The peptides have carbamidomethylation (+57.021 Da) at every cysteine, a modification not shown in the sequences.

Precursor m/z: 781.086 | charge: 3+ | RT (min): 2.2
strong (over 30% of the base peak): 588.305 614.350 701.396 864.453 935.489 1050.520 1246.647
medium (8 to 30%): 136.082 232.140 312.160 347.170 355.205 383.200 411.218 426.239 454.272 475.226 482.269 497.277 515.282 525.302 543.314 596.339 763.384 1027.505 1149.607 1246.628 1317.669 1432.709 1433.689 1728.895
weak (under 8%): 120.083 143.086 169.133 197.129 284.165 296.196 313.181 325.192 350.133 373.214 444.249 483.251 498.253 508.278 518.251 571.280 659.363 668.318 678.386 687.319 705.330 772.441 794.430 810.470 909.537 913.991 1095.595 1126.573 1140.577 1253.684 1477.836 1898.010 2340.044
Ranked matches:
* AASLTAVPVVDAPVDAYILQDGR - 0.99
Elemental formula: C104H169N27O34
Bonds covered: 16 of 22
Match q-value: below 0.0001
What each peak is: internal VP-CO (169.133); internal VP (197.129); y2 (232.140); internal VPV (296.196); b4-H2O (325.192); y3 (347.170); internal DAY (350.133); b5-H2O (426.239); b5 (444.249); y4 (475.226); b6-H2O (497.277); b6 (515.282); y5-NH3 (571.280); y5 (588.305); b7-H2O (596.339); b7 (614.350); y6 (701.396); b9 (810.470); y7 (864.453); b10 (909.537); y17^2 (913.991); y8 (935.489); y9 (1050.520); b12 (1095.595); y10 (1149.607); y11 (1246.647); y12 (1317.669); y13 (1432.709); y18 (1898.010)

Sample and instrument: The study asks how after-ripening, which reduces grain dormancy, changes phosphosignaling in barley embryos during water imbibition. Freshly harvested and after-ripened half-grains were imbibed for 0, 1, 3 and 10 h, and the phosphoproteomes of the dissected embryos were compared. Experimental condition: organism: Hordeum vulgare; strain: Golden Promise; material: embryo; extract: phosphopeptide enrichment (HAMMOC, titania). The peptides result from digestion with trypsin. What were the spectra measured on? TripleTOF 5600.